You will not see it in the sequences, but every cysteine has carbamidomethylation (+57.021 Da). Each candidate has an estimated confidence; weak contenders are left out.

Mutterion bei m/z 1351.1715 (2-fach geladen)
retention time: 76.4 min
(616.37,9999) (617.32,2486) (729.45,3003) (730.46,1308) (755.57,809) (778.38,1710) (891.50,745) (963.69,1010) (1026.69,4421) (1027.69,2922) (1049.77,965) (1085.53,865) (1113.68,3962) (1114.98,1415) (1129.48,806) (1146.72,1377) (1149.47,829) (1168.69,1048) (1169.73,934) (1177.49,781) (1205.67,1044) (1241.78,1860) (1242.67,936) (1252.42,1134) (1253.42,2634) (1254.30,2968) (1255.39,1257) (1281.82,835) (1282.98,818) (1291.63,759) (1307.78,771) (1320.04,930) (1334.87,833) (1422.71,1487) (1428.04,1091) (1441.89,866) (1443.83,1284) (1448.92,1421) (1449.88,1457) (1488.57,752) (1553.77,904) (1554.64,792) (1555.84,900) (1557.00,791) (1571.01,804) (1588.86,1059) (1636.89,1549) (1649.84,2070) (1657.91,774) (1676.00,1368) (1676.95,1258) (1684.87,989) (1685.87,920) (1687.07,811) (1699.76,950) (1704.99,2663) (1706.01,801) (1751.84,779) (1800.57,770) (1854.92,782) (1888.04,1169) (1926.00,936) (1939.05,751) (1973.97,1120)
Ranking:
1. LLGATMDISDEQWQSPSLLPGWTR [fairly confident, 90%]
Mods: none
Monoisotopic mass: 2700.3218 Da
Precursor mass error: +2.5 ppm
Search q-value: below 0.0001
From protein: Mycothiol-dependent maleylpyruvate isomerase (H641_06660, U1F9H1)
Observed mass: 2700.328 Da
Residues the ladder does not order: L1-D10, P16-L18, P20-R24
Matched peaks: y5 616.37, y6 729.45, y9 1026.69, y10 1113.68, y11 1241.78, y12 1428.04, y13 1555.84, y14 1684.87, b11 1146.72, b14 1588.86, b15 1676.00, y15-H2O²⁺ 891.50, b13-NH3 1443.83, b15-H2O 1657.91, y5 13C 617.32, y6 13C 730.46, y9 13C 1027.69, y11 13C 1242.67, y13 13C 1557.00, b15 13C 1676.95, y14 13C 1685.87

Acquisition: This sample is of Cutibacterium granulosum DSM 20700 origin. Proteolysis was carried out with trypsin. The mass spectrometer used was Orbitrap Fusion Lumos, with CID as the fragmentation method. Fragments were measured at unit resolution, so match them within 0.5 m/z.